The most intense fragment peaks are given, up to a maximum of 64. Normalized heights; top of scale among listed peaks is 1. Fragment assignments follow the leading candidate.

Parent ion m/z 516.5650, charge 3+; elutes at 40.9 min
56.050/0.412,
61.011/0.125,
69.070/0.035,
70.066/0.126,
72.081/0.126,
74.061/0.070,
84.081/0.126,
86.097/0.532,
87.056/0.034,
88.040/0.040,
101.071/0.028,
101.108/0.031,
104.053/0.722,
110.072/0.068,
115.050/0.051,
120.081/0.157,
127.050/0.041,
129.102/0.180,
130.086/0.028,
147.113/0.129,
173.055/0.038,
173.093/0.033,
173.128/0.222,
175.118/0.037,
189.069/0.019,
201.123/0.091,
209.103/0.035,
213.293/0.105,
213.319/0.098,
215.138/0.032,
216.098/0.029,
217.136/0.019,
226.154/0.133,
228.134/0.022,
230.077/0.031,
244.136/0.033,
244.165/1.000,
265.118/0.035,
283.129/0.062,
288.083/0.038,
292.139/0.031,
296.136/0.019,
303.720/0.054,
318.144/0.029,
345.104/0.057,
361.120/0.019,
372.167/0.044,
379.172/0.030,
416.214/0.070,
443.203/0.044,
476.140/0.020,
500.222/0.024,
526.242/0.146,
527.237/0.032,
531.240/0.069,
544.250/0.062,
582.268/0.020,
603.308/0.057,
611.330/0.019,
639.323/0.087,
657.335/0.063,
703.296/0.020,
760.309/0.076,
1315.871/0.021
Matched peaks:
147.11: y(1)
74.06: y(1)²⁺
244.17: y(2)
416.21: y(4)
531.24: y(5)
760.31: y(8)
372.17: b(3)
443.20: b(4)
544.25: b(5)
657.34: b(6)
129.10: y(1)-H2O
130.09: y(1)-NH3
226.15: y(2)-H2O
526.24: b(5)-H2O
639.32: b(6)-H2O
500.22: b(10)-H2O²⁺
87.06: GG-CO internal
115.05: GG internal
173.06: GD internal
173.09: AT internal
189.07: MG internal
209.10: HA internal
215.14: TI internal
230.08: GGD internal
288.08: GDN(deam) internal
296.14: SHA internal
345.10: GGDN(deam) internal
361.12: MGGD internal
70.07: Imm-P
84.08: Imm-K-NH3
86.10: Imm-L/I
88.04: Imm-D
101.11: Imm-K
104.05: Imm-M
110.07: Imm-H
120.08: Imm-F
Suggested sequence: FSHATIMGGDN(deam)GDPK (99%)
PTMs: deamidation on N11
Precursor error: +0.6 ppm
Matched intensity: 71%
Bond coverage: 9 of 14
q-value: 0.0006
Species: Fructobacillus tropaeoli

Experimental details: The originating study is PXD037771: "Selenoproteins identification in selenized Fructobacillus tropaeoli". The sample analysed here came from Fructobacillus tropaeoli. Conditions of this sample: strain: CRL 2034; material: cell-free extract; medium: MRSf; time: 24 h growth; extract: size-exclusion chromatography selenium peak fraction, trypsin digest. Peptides were generated by digestion with trypsin. Measured on Q Exactive HF (HCD).